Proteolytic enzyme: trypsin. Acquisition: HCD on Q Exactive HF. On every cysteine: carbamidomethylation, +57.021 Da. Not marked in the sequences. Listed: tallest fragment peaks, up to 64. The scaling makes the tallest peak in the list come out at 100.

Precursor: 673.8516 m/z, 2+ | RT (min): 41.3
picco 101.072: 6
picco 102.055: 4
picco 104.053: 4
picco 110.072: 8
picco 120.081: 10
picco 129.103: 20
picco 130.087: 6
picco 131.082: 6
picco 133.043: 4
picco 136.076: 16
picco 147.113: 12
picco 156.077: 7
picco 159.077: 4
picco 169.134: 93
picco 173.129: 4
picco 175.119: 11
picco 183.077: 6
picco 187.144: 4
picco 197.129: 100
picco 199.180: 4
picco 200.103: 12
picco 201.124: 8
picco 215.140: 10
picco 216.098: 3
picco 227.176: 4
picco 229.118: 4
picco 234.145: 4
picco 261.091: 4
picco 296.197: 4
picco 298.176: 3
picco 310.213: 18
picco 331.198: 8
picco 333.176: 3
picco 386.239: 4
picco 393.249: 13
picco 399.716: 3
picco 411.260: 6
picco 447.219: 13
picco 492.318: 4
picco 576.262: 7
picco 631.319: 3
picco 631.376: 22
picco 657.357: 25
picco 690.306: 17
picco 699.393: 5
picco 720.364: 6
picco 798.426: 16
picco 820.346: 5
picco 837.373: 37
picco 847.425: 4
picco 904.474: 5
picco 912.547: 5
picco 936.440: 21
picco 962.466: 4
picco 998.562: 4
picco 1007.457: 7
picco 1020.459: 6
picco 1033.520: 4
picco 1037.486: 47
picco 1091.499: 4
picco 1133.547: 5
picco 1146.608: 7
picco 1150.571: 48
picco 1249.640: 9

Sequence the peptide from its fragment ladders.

The precursor appears at m/z 673.8516 with charge 2+; its neutral mass is 1345.689 Da.

Reading from the C-terminal end, the y series starts at water plus a proton (19.018):
y1 147.113: +128.095 = K
y 333.176: +186.063 = a mass that would fit W, or A + D, or E + G
y 447.219: +114.043 = N
y 576.262: +129.043 = E
y 690.306: +114.044 = N
y 837.373: +147.067 = F
y 936.440: +99.067 = V
y 1037.486: +101.046 = T
y 1150.571: +113.085 = L/I
y 1249.640: +99.069 = V
Difference between MH+ and the last y ion: 97.06 = P

Reading the b ions from the N-terminus, with a proton (1.007) as the start:
b2 197.129: +196.122 = a mass that would fit P + V
b3 310.213: +113.084 = L/I
b4 411.260: +101.047 = T

Result: PVLTVFNEN[gap 186.063]K, incomplete where a mass is shown. L is written for L/I.

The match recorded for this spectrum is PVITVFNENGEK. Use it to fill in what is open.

Gap 186.063 -> GE (186.064)
The whole peptide comes to 1345.688 Da, against 1345.689 measured.

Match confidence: near certain, 99%
Peak annotations: imm E at 102.06, imm F at 120.08, y1-H2O at 129.10, y1-NH3 at 130.09, y1 at 147.11, a2 at 169.13, int(TV-CO) at 173.13, int(IT-CO) at 187.14, b2 at 197.13, int(TV) at 201.12, int(IT) at 215.14, b3 at 310.21, y3 at 333.18, b4-H2O at 393.25, b4 at 411.26, y4 at 447.22, b5-H2O at 492.32, y5 at 576.26, y6 at 690.31, y7-NH3 at 820.35, y7 at 837.37, y8 at 936.44, y9-NH3 at 1020.46, y9 at 1037.49, y10-NH3 at 1133.55, y10 at 1150.57, y11 at 1249.64